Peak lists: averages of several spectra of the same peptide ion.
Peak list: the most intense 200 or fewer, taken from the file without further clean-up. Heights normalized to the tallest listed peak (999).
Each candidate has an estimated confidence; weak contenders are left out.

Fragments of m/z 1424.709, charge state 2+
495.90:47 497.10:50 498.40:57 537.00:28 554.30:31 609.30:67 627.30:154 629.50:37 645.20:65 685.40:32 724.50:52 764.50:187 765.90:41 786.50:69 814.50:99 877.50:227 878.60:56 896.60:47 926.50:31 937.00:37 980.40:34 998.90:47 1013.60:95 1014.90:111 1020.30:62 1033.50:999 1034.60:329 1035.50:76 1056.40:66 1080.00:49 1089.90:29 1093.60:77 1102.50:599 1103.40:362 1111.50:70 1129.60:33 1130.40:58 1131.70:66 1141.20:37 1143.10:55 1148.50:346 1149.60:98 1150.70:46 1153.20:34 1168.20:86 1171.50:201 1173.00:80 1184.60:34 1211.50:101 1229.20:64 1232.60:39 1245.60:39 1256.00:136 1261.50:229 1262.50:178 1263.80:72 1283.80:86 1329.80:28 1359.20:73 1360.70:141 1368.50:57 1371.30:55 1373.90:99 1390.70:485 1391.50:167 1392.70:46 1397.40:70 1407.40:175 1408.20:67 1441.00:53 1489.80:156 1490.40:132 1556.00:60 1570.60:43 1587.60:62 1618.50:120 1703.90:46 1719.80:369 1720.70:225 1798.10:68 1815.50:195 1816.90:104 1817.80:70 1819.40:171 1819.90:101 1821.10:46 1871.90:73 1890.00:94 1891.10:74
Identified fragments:
| m/z | ion |
|---|---|
| 498.40 | y4 |
| 764.50 | y6 |
| 877.50 | y7 |
| 1033.50 | y9 |
| 1148.50 | y10 |
| 1261.50 | y11 |
| 1390.70 | y12 |
| 1489.80 | y13 |
| 1618.50 | y14 |
| 1719.80 | y15 |
| 1890.00 | y17 |
| 1102.50 | y20²⁺ |
| 1168.20 | y21²⁺ |
| 1211.50 | y22²⁺ |
| 645.20 | b6 |
| 1129.60 | b11 |
| 1587.60 | b15 |
| 609.30 | y5-H2O |
| 1871.90 | y17-H2O |
| 724.50 | b7-H2O |
| 627.30 | y5 or b6-H2O |
| 878.60 | y7 13C |
| 1034.60 | y9 13C |
| 1149.60 | y10 13C |
| 1262.50 | y11 13C |
| 1391.50 | y12 13C |
| 1720.70 | y15 13C |
| 1891.10 | y17 13C |
Leading candidate: ILLSSMPGC(+57.02)AVTEVEIDGVLHEYSTK - firm, 99%
Formula: C124H202N30O42S2 | Calculated monoisotopic mass: 2847.4034 Da | Protein: DNA-directed RNA polymerase subunit alpha (rpoA, P0A7Z4) | Species: Escherichia coli | Residues whose order the peaks leave open: I1-S4, P7-C9, A10-V11, G18-V19, H21-E22, Y23-K26

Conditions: The sample was taken from Escherichia coli. Ion dissociation was performed by CID. Expect fragment mass errors of up to 0.5 m/z.